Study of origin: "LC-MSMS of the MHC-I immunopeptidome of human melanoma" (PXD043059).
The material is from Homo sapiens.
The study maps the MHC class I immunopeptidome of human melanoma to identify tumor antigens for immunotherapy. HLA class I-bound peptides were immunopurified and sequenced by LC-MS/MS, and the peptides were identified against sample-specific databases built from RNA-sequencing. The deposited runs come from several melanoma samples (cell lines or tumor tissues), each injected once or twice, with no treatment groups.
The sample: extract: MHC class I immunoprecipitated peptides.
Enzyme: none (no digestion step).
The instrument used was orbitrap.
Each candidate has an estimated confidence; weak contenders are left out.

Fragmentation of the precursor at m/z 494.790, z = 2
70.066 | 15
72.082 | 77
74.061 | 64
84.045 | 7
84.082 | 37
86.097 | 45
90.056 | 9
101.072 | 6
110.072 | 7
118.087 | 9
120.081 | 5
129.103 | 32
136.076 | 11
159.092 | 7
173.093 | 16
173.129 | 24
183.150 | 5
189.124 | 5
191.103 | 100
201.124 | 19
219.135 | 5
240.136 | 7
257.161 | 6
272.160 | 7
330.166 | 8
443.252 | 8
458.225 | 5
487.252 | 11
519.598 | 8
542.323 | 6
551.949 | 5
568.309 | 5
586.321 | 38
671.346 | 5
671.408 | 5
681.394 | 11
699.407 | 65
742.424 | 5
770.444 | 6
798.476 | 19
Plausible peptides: {"KQTEVLVTA": 0.99}
Modified residues: none | Elemental formula: C43H77N11O15 | Intensity explained: 82% | Backbone bonds with an ion: 6 of 8 | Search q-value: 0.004 | Protein: Protein angel homolog 2 (ANGEL2, Q5VTE6) | Organism: Homo sapiens | Precursor neutral mass: 987.565 Da
Peak labels:
72.08,Imm-V
74.06,Imm-T
84.05,Imm-E-H2O
84.08,Imm-K-NH3
86.10,Imm-L/I
90.06,y1
101.07,Imm-Q
173.09,y2-H2O
173.13,int VT-CO
191.10,y2
201.12,int VT
240.14,b2-NH3
257.16,b2
272.16,y3-H2O
330.17,int TEV
443.25,int TEVL
458.23,int QTEV
487.25,b4
568.31,b5-H2O
586.32,b5
671.41,a6
681.39,b6-H2O
699.41,b6
798.48,b7